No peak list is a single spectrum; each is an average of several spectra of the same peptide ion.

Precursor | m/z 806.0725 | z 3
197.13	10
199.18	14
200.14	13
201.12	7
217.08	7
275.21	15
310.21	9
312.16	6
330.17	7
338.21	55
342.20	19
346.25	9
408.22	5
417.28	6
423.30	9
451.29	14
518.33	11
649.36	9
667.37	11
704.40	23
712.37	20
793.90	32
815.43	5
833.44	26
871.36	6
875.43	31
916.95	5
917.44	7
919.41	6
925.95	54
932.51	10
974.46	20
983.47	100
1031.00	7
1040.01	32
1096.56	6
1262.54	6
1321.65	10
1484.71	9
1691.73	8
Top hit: Q(-17.03)ILLDTYYGRDYVEGETAAKK - 0.99
Intensity explained: 93%
Taxon: Escherichia coli
Order taken from the database: Q1-I2, G9-D11, G15-E16
Matched peaks:
y2: 275.21
y3: 346.25
y4: 417.28
y5: 518.33
y7: 704.40
y8: 833.44
y9: 932.51
y13^2+: 712.37
y14^2+: 793.90
y15^2+: 875.43
y16^2+: 925.95
y17^2+: 983.47
y18^2+: 1040.01
y19^2+: 1096.56
b3: 338.21
b4: 451.29
b6: 667.37
b11: 1321.65
b12: 1484.71
y8-H2O: 815.43
y8-H2O^2+: 408.22
y16-H2O^2+: 916.95
y16-NH3^2+: 917.44
y17-H2O^2+: 974.46
y18-H2O^2+: 1031.00
b6-H2O: 649.36
a2: 197.13
a3: 310.21
a4: 423.30
int. AK: 200.14
int. DT: 217.08
int. LDT-H2O: 312.16
int. LDT: 330.17
int. LLD: 342.20

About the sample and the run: Source organism: Escherichia coli. Which fragmentation method? HCD.